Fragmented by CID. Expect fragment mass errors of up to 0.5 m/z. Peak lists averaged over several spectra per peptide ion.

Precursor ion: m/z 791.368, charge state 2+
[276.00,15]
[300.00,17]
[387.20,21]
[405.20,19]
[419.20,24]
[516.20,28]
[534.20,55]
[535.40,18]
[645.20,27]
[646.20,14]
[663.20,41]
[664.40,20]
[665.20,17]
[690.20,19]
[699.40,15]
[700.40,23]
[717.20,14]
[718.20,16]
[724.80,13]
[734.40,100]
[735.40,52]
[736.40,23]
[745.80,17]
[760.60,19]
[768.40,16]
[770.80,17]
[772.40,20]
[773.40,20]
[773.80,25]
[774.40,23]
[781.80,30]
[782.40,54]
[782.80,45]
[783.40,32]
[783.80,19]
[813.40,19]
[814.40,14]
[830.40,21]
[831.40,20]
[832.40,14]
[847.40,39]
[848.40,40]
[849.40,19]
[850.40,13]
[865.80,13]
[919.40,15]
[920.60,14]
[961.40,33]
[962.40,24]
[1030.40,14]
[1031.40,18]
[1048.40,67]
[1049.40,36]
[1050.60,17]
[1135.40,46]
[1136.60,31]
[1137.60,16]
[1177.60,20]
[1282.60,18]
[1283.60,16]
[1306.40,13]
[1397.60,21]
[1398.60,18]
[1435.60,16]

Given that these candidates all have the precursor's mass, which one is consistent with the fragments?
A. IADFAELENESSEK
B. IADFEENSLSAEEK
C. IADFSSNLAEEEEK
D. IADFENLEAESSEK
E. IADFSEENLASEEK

C (IADFSSNLAEEEEK). How many b and y ions match? 10 for A, 11 for B, 18 for C, 10 for D and 15 for E.

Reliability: very high, 99%
Peak annotations: y2 = 276.00 | y3 = 405.20 | y5 = 663.20 | y6 = 734.40 | y7 = 847.40 | y8 = 961.40 | y9 = 1048.40 | y10 = 1135.40 | y11 = 1282.60 | y12 = 1397.60 | y12^2 = 699.40 | b3 = 300.00 | b8 = 848.40 | b9 = 919.40 | b11 = 1177.60 | b12 = 1306.40 | b13 = 1435.60 | y3-H2O = 387.20 | y5-H2O = 645.20 | b7-NH3 = 718.20 | b8-H2O = 830.40 | a4 = 419.20 | b5-H2O or y4-H2O = 516.20 | y4 or b5 = 534.20 | b7-H2O or y6-NH3 = 717.20 | b10-H2O or y9-H2O = 1030.40 | b10-NH3 or y9-NH3 = 1031.40 | parent-H2O^2 = 782.40 | y6 iso1 = 735.40 | b8 iso1 = 849.40 | y8 iso1 = 962.40 | y9 iso1 = 1049.40 | y10 iso1 = 1136.60 | y11 iso1 = 1283.60 | y12 iso1 = 1398.60